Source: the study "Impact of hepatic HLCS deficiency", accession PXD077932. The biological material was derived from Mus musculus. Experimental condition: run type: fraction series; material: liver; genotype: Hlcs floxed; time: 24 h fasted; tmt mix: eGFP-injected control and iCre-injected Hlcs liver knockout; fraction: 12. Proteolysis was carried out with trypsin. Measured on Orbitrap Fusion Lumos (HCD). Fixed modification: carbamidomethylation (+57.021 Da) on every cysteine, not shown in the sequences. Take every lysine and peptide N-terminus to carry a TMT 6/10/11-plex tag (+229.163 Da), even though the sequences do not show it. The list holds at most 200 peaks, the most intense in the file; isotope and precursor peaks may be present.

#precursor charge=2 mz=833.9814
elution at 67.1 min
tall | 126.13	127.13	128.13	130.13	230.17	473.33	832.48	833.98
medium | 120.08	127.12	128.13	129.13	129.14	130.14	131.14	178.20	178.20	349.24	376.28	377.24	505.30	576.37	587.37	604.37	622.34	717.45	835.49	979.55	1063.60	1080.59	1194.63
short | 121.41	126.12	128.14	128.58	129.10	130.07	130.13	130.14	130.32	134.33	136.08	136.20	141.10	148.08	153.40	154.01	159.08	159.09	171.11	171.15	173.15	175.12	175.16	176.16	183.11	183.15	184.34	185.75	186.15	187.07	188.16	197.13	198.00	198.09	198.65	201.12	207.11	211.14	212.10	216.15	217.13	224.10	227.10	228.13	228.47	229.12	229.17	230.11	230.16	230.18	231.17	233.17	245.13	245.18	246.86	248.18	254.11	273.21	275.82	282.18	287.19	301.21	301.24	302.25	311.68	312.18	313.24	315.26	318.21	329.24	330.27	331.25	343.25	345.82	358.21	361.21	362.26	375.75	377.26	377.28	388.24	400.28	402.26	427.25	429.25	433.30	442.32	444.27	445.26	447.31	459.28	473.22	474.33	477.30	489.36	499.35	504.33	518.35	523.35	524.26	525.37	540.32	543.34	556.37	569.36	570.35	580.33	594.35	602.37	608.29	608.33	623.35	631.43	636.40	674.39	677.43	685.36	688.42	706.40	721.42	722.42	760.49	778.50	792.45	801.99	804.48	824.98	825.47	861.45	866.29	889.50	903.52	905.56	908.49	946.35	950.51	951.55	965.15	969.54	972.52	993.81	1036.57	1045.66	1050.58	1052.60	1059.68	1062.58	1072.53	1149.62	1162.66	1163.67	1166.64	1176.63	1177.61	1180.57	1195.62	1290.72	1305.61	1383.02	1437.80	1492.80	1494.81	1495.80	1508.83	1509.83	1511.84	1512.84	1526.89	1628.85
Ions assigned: 120.08 is Imm-F, 126.12 is tag reporter, 126.13 is tag reporter, 127.12 is tag reporter, 127.13 is tag reporter, 128.13 is tag reporter, 128.13 is tag reporter, 128.14 is tag reporter, 129.13 is tag reporter, 129.14 is tag reporter, 130.13 is tag reporter, 130.13 is tag reporter, 130.14 is tag reporter, 130.14 is tag reporter, 131.14 is tag reporter, 201.12 is int LD-CO, 212.10 is int NP, 228.13 is int QV, 229.12 is int LD, 230.17 is whole tag, 231.17 is whole tag iso1, 349.24 is a(1), 376.28 is y(1), 377.24 is b(1), 377.28 is y(1) iso1, 473.33 is y(2), 474.33 is y(2) iso1, 477.30 is a(2), 505.30 is b(2), 569.36 is y(3)-H2O, 570.35 is y(3)-NH3, 576.37 is a(3), 587.37 is y(3), 604.37 is b(3), 688.42 is y(4), 717.45 is b(4), 824.98 is p-H2O++, 825.47 is p-NH3++, 833.98 is p++, 950.51 is y(6), 951.55 is a(6), 979.55 is b(6), 1052.60 is a(7), 1062.58 is b(7)-H2O, 1063.60 is y(7), 1080.59 is b(7), 1162.66 is y(8), 1163.67 is y(8) iso1, 1166.64 is a(8), 1176.63 is b(8)-H2O, 1177.61 is b(8)-NH3, 1194.63 is b(8), 1290.72 is y(9)
Ranked matches:
1) FQVLDFTNPK, probability 99%
Modifications: only the fixed ones | Calculated monoisotopic mass: 1665.9496 Da | Mass error: -0.8 ppm | Share of listed intensity explained: 62% | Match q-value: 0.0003 | Protein: Large ribosomal subunit protein uL1m (Mrpl1, Q99N96) | Position in protein: 114-123 | Stretches of unproven order: D5-F6